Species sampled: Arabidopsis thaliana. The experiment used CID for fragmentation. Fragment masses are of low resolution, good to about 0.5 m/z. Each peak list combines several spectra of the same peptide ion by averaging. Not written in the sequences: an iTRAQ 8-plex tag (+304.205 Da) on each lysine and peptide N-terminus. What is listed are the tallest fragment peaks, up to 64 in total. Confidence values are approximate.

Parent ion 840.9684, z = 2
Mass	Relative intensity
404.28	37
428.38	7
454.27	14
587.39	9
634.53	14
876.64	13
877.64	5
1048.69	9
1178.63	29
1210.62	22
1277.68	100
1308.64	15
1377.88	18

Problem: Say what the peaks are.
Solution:
* 587.39 = y5
* 1178.63 = y10
* 1277.68 = y11 +V
* 404.28 = b1 +V
* 634.53 = b3 +VM
* 876.64 = b5 +EL
* 1308.64 = b9
* 454.27 = y4-H2O
* 877.64 = b5+i

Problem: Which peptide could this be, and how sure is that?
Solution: VVMELFADVTPR (prob. 0.99)

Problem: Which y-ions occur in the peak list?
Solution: y5, y10 and y11.

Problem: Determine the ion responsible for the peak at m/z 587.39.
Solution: The ion y5 accounts for m/z 587.39: the last 5 residues (DVTPR), charge 1+.

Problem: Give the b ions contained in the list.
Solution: b1, b3, b5 and b9.